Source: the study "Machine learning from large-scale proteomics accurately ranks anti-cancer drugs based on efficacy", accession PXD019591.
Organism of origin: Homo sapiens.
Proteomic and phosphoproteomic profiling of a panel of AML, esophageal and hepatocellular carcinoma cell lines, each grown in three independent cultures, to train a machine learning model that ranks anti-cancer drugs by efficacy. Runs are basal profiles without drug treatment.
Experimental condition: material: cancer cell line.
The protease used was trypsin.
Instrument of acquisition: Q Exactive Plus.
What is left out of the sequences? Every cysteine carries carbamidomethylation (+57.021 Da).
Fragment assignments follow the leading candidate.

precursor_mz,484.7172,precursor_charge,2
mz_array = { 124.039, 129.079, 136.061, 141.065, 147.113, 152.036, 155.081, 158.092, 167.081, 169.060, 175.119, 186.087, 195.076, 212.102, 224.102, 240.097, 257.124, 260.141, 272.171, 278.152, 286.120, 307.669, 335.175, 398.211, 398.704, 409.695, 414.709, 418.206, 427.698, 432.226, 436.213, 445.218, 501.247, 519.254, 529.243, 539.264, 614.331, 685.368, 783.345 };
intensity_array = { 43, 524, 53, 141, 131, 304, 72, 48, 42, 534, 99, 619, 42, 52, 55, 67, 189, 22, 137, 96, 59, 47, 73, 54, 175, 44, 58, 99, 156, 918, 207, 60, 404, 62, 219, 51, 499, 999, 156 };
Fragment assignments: {"y(7)-H3PO4": 685.368, "y(4)": 432.226, "b(2)": 186.087, "b(2)-NH3": 169.060, "y(6)-H3PO4": 614.331, "y(5)-H3PO4": 501.247, "b(3)": 257.124, "y(7)": 783.345, "y(1)": 147.113, "y(2)": 278.152, "y(3)": 335.175, "int. PG": 155.081, "b(3)-NH3": 240.097, "int. PGM": 286.120, "a(2)": 158.092, "y(6)-H3PO4 2+": 307.669, "y(2)-H2O": 260.141}
Top hit: GQAIS(ph)PGMK
Conf.: almost certain
Modified residues: phosphorylation on S5 | Monoisotopic mass: 967.4198 Da | Share of listed intensity explained: 65% | Cleavages seen: 6 of 8 | Species: Homo sapiens | Neutral mass: 967.420 Da | Order taken from the database: G1-Q2, I4-S5